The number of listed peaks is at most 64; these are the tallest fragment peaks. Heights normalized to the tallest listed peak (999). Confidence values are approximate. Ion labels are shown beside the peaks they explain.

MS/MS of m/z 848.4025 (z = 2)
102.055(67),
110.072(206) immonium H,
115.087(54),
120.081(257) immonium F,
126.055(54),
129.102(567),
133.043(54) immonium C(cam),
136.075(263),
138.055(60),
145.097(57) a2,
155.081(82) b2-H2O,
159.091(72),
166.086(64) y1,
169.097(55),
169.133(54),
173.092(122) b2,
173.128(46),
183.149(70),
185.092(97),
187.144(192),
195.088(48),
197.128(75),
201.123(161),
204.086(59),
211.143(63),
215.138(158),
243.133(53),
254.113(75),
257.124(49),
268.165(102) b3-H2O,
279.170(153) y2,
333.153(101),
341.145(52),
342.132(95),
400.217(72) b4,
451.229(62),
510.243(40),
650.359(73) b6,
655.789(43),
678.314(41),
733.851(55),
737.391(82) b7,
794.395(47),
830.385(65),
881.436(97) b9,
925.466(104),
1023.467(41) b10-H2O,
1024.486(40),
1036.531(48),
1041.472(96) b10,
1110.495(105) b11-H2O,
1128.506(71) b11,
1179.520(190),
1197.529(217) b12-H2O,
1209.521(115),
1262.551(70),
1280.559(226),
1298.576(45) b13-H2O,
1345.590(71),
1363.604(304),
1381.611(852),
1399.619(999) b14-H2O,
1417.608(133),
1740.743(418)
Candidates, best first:
1) ATINIHSGSC(cam)SSTTIF - almost certain
Calculated mass: 1694.7934 Da
Bond coverage: 9 of 15
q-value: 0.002
From protein: Gastrokine-2 (Gkn2, Q9CQS6)
Location: 49-64
Protein's organism: Mus musculus
Observed mass: 1694.790 Da

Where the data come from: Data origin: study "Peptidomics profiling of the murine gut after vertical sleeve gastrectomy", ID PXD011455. The sample comes from Mus musculus. The study asks whether raised plasma GLP-1 and PYY after bariatric surgery come from changes in gut hormone production. Peptides were profiled in stomach, intestinal regions and pancreas of mice after vertical sleeve gastrectomy or sham surgery. No protease was used to prepare these peptides. What were the spectra measured on? Q Exactive.